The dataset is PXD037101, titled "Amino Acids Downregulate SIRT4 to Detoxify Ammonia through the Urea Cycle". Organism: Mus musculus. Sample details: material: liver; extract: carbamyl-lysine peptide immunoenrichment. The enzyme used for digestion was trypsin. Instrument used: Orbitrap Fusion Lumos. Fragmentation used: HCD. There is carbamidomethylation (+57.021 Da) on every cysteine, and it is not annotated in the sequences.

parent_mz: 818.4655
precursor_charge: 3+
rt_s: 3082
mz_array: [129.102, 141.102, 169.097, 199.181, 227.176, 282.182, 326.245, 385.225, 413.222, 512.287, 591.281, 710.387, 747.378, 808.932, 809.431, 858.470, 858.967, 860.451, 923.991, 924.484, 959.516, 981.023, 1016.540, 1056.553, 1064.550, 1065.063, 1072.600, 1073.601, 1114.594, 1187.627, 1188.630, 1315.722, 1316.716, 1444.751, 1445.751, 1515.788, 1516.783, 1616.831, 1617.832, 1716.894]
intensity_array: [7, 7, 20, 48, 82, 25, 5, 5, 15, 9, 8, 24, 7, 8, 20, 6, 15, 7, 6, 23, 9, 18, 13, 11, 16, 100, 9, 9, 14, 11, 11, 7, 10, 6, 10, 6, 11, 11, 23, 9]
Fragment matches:
- y1-H2O, 129.102
- a2, 199.181
- b2, 227.176
- internal PAL, 282.182
- b3, 326.245
- internal PALM, 413.222
- internal PALMV, 512.287
- y5, 591.281
- y6, 747.378
- y14^2+, 808.932
- y15^2+, 858.470
- y7, 860.451
- y16^2+, 923.991
- y8, 959.516
- y9, 1072.600
- y9 M+1, 1073.601
- y10, 1187.627
- y10 M+1, 1188.630
- y11, 1315.722
- y11 M+1, 1316.716
- y12, 1444.751
- y12 M+1, 1445.751
- y13, 1515.788
- y13 M+1, 1516.783
- y14, 1616.831
Putative IDs:
1. ILVPALMVTAEKDIVLRPEMSK [99%]
Monoisotopic mass: 2452.3797 Da
Mass error: -2.1 ppm
Intensity explained: 52%
Backbone bonds with an ion: 14 of 21
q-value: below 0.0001
Source protein: Bifunctional epoxide hydrolase 2 (Ephx2, P34914)
Protein positions: 483-504
Organism: Mus musculus
Neutral mass: 2452.375 Da
Residues whose order the peaks leave open: P4-L6, P18-K22